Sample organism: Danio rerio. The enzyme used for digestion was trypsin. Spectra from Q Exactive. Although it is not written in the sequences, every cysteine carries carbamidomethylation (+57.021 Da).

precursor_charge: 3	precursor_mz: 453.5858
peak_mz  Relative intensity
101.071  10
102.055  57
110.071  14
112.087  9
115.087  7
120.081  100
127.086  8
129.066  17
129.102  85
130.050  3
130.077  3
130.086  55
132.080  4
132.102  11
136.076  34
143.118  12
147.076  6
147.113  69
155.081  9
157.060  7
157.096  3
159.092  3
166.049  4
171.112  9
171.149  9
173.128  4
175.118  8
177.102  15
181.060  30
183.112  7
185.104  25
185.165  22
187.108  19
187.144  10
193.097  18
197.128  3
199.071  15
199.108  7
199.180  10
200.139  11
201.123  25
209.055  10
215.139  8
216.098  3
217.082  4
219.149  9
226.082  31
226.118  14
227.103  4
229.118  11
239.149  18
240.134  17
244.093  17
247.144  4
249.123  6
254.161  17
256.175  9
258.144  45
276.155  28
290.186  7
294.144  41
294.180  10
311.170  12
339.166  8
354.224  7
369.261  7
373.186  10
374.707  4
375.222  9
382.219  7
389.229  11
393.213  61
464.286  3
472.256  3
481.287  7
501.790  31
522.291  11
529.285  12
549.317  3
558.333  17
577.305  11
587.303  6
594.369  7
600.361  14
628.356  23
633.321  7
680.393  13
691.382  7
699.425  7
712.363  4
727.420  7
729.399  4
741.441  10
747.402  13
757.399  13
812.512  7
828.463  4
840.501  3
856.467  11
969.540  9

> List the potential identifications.
ENLVRPQFVEK, 99%

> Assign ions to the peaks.
101.071 = Q immonium; 102.055 = a1; 112.087 = R-NH3 immonium; 120.081 = F immonium; 129.102 = y1-H2O; 130.086 = y1-NH3; 147.113 = y1; 216.098 = a2; 226.082 = b2-H2O; 244.093 = b2; 258.144 = y2-H2O; 276.155 = y2; 339.166 = b3-H2O; 369.261 = internal LVR; 373.186 = internal PQF; 375.222 = y3; 382.219 = internal RPQ; 472.256 = internal PQFV; 481.287 = internal VRPQ; 501.790 = y8++; 522.291 = y4; 529.285 = internal RPQF; 558.333 = y9++; 633.321 = y5-NH3; 691.382 = b6-H2O; 747.402 = y6

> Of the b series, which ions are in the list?
b2.